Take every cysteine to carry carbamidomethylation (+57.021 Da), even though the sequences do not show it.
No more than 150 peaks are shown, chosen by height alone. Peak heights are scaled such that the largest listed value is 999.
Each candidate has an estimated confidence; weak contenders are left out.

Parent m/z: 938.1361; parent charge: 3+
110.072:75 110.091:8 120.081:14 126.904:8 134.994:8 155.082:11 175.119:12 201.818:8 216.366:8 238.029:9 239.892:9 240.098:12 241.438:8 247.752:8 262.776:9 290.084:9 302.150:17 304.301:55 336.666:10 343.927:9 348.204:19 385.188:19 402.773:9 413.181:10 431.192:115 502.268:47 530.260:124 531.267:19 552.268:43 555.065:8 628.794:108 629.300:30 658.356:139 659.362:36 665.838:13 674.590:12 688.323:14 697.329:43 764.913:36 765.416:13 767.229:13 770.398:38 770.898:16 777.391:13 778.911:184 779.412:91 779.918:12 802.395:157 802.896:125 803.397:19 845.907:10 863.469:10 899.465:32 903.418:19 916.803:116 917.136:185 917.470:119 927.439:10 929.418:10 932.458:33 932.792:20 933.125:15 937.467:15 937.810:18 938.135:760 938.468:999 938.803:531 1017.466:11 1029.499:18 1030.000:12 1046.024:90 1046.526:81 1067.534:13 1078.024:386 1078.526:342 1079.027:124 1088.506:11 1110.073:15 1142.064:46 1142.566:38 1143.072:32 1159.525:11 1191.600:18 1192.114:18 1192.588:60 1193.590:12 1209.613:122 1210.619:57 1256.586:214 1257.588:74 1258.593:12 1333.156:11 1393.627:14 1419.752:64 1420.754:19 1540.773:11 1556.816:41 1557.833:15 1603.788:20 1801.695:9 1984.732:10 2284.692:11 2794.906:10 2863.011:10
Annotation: [(175.119, "y1"), (903.418, "y7"), (1017.466, "y8"), (1088.506, "y9"), (1159.525, "y10"), (1256.586, "y11"), (628.794, "y11++"), (1393.627, "y12"), (697.329, "y12++"), (1603.788, "y14"), (802.395, "y14++"), (1029.499, "y18++"), (1078.024, "y19++"), (1191.600, "y21++"), (155.082, "b2"), (302.150, "b3"), (431.192, "b4"), (530.260, "b5"), (658.356, "b6"), (1209.613, "b11"), (1419.752, "b13"), (1556.816, "b14"), (778.911, "b14++"), (1142.064, "b21++"), (688.323, "y12-H2O++"), (1046.024, "y19-CH4SO++"), (413.181, "b4-H2O"), (1192.588, "b11-NH3"), (770.398, "b14-NH3++"), (502.268, "a5"), (916.803, "precursor-CH4SO+++"), (932.458, "precursor-NH3+++"), (938.135, "precursor+++"), (348.204, "internal PLH"), (552.268, "internal PPELD"), (110.072, "immonium H"), (120.081, "immonium F"), (531.267, "b5 13C"), (629.300, "y11++ 13C"), (659.362, "b6 13C"), (770.898, "b14-NH3++ 13C"), (779.412, "b14++ 13C"), (779.918, "b14++ 13C2"), (802.896, "y14++ 13C"), (803.397, "y14++ 13C2"), (917.136, "precursor-CH4SO+++ 13C"), (917.470, "precursor-CH4SO+++ 13C2"), (932.792, "precursor-NH3+++ 13C"), (933.125, "precursor-NH3+++ 13C2"), (938.468, "precursor+++ 13C"), (938.803, "precursor+++ 13C2"), (1030.000, "y18++ 13C"), (1046.526, "y19-CH4SO++ 13C"), (1078.526, "y19++ 13C"), (1079.027, "y19++ 13C2"), (1142.566, "b21++ 13C"), (1143.072, "b21++ 13C2"), (1193.590, "b11-NH3 13C"), (1210.619, "b11 13C"), (1257.588, "y11 13C"), (1258.593, "y11 13C2"), (1420.754, "b13 13C"), (1557.833, "b14 13C")]
Rank 1: PGFEVKPPELDPLHPAANPM[Oxidation]EHFAR, probability 99%
Calculated monoisotopic mass: 2811.3803 Da | Source protein: Arginine-glutamic acid dipeptide repeats protein (RERE, Q9P2R6) | Species: Homo sapiens | Residues whose order the peaks leave open: P1-G2, P8-D11, P12-L13, P19-E21, H22-A24

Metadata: Biological source: Homo sapiens. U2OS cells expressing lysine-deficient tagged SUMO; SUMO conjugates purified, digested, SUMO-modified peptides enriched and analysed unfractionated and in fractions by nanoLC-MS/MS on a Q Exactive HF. Conditions of this sample: strain: U2OS; material: cells; method: Q Exactive HF; fraction: F5. The peptides result from digestion with trypsin. Fragmentation: HCD.